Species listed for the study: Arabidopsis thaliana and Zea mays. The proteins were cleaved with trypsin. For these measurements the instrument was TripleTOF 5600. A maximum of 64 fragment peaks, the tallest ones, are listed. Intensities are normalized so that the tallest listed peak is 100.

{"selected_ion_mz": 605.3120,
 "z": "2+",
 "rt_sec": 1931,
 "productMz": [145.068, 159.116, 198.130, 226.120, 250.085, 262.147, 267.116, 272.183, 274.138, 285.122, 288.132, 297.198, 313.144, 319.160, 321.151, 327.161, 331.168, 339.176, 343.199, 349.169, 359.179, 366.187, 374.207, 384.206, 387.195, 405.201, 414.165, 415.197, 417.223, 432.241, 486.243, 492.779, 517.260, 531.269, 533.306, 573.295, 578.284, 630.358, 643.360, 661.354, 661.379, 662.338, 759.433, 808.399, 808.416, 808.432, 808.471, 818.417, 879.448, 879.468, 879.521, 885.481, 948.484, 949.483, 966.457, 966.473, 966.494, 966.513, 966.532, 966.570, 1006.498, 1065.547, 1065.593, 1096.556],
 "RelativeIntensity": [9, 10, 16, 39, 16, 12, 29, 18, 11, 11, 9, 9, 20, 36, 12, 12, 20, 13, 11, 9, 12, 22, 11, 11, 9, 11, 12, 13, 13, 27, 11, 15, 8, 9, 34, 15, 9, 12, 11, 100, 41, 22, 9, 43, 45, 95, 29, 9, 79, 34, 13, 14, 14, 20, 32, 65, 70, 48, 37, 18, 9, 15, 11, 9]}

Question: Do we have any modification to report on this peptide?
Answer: No modification to report.

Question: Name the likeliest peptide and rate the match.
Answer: GSVSAFGATLGDK, confident, 99%

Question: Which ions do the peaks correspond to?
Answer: y2 at 262.147 | y3 at 319.160 | y4 at 432.241 | y5 at 533.306 | y7 at 661.354 | y8 at 808.416 | y9 at 879.448 | y10 at 966.494 | y11 at 1065.547 | b4 at 331.168 | b11 at 948.484 | y7-H2O at 643.360 | y10-NH3 at 949.483 | b3-H2O at 226.120 | b4-H2O at 313.144 | b6-H2O at 531.269 | int(SVS) at 274.138 | int(GATL) at 343.199 | int(TLGD) at 387.195

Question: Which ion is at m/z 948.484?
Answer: The peak at m/z 948.484 is the ion b11, which here means the first 11 residues (GSVSAFGATLG), charge 1+.

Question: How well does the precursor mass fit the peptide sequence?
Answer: Since the calculated m/z is 605.3091, the error works out to +4.7 ppm.

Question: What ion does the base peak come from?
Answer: The signal at m/z 661.354 corresponds to y7, namely the last 7 residues (GATLGDK), charge 1+.